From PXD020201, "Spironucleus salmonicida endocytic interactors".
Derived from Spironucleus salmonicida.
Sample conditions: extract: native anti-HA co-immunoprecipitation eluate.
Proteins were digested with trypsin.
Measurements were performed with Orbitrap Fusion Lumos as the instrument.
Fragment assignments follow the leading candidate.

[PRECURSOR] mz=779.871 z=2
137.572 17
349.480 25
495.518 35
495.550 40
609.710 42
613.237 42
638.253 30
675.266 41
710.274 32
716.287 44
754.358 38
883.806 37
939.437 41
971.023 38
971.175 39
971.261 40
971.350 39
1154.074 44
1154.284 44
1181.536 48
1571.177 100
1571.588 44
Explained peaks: y6 (754.358); y8 (939.437); y10 (1181.536)
Leading candidate: TIYNQGQHNAQER
ID confidence: fairly high
Molecular formula: C64H99N23O23 | Theoretical neutral mass: 1557.7284 Da | Matched intensity: 14% | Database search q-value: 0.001 | From protein: Chaperone protein DnaJ (SS50377_12093, V6LST3) | Position in protein: 489-501 | Species: Spironucleus salmonicida | Precursor neutral mass: 1557.727 Da | Order taken from the database: T1-Y3, N4-Q5, G6-Q7, H8-R13